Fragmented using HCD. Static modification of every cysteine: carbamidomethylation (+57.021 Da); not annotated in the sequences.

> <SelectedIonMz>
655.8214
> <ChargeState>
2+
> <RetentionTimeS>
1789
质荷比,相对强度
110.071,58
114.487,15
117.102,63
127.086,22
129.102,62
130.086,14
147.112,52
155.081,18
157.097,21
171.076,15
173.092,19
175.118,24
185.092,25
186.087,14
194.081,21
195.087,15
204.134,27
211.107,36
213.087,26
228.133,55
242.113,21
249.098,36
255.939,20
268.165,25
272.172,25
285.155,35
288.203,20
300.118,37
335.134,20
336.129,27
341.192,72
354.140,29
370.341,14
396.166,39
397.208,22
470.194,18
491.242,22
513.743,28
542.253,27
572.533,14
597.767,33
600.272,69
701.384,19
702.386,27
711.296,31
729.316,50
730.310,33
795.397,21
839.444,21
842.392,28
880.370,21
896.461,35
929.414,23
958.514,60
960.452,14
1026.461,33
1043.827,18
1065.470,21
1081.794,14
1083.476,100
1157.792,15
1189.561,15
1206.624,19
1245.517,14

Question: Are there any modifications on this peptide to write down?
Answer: None to report.

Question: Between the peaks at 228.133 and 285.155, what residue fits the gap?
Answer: They sit 57.022 apart, and that matches glycine (G) (residue mass 57.021).

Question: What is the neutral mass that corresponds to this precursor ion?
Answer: M = (m/z − 1.00728) × 2 = 1309.628 Da.

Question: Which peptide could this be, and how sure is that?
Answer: VQGPSLESGDHGK [99%]

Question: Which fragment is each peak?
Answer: y1 (147.112); y2 (204.134); y3 (341.192); y6 (600.272); y7 (729.316); y8 (842.392); y9 (929.414); y10²⁺ (513.743); y11²⁺ (542.253); b2 (228.133); b3 (285.155); y1-H2O (129.102); y1-NH3 (130.086); y7-H2O (711.296); y12-NH3²⁺ (597.767); b2-NH3 (211.107); GPS internal (242.113); Imm-H (110.071)

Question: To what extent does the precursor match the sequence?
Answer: Computed m/z 655.8204, giving +1.5 ppm error.

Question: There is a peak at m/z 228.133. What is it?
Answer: The peak at m/z 228.133 comes from b2, that is, the first 2 residues (VQ), charge 1+.

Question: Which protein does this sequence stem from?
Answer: Neuroblast differentiation-associated protein AHNAK (AHNAK, Q09666), residues 291 to 303.

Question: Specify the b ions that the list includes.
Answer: b2 and b3.